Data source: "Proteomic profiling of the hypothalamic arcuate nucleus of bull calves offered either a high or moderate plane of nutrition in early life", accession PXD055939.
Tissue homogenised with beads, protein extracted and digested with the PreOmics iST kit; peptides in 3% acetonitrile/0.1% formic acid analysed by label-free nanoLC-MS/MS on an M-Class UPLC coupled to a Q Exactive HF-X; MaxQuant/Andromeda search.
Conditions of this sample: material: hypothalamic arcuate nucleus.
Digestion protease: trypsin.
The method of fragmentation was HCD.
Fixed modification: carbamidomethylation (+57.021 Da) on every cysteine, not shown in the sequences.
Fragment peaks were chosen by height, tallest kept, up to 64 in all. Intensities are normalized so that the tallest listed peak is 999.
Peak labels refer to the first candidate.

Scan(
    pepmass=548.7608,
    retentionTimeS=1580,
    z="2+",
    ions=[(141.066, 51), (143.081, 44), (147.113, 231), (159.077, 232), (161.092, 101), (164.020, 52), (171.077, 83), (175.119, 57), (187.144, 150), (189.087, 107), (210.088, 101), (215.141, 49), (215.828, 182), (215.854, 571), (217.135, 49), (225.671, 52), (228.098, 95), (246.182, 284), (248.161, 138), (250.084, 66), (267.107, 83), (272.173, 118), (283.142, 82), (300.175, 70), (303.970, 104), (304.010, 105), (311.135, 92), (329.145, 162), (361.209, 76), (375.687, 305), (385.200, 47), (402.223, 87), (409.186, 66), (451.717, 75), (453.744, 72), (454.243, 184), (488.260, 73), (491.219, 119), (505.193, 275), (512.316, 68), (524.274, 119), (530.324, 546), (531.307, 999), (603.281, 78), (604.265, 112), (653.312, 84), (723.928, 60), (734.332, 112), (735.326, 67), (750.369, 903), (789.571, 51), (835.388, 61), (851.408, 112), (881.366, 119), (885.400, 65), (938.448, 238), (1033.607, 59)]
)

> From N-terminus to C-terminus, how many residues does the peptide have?
The peptide has 10 residues.

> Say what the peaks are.
147.113 [y1]; 246.182 [y2]; 361.209 [y3]; 524.274 [y4]; 653.312 [y5]; 750.369 [y6]; 375.687 [y6^2+]; 851.408 [y7]; 938.448 [y8]; 159.077 [b2]; 141.066 [b2-H2O]; 228.098 [b3-H2O]; 329.145 [b4-H2O]; 505.193 [int. PEYD]; 604.265 [int. PEYDV]

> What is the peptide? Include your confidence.
GTSTPEYDVK
How sure: very high, 99%
Also possible: none

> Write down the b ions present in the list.
b2.

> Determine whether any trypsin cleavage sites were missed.
No.